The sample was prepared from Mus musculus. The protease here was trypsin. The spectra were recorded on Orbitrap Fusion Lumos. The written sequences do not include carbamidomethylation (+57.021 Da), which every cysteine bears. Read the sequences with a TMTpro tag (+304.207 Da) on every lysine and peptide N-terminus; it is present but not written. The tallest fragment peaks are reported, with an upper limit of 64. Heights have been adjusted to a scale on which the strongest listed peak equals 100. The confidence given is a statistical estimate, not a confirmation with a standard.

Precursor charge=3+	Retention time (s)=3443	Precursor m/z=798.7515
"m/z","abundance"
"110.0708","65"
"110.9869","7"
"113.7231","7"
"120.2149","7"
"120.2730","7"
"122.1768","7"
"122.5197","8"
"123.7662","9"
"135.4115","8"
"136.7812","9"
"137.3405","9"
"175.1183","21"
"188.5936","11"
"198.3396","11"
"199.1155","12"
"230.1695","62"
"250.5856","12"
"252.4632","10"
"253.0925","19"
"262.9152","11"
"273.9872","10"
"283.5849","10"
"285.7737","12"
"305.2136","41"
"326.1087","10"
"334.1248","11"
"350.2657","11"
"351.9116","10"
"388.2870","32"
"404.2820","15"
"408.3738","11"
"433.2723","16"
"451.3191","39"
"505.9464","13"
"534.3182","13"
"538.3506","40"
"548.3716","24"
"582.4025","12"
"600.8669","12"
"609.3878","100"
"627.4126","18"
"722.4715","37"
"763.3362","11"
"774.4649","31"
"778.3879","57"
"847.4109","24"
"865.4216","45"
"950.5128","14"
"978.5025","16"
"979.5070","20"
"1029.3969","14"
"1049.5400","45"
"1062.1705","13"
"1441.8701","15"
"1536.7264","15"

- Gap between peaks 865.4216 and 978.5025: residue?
  Observed difference: 113.0809. Matching residue: leucine or isoleucine (L/I). Residue mass: 113.0841.

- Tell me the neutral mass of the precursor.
  2393.233 Da, where the mass equals 3 times (m/z − 1.00728).

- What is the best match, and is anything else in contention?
  QTEDSLANEQDHLASK
Confidence in the match: very high

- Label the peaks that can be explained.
  H immonium: 110.0708
DH internal: 253.0925
cleaved tag: 305.2136
b_1: 433.2723
y_1: 451.3191
b_2: 534.3182
y_2: 538.3506
y_3: 609.3878
y_4: 722.4715
b_4: 778.3879
b_5-H2O: 847.4109
b_5: 865.4216
a_6: 950.5128
b_6: 978.5025
b_7: 1049.5400

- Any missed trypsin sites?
  Missed sites: 0.

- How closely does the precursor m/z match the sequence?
  Compared with the calculated m/z (798.7513), the error amounts to +0.3 ppm.

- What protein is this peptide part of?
  Kinectin (Ktn1, Q61595), residues 621 to 636.

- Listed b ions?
  b1, b2, b4, b5, b6 and b7.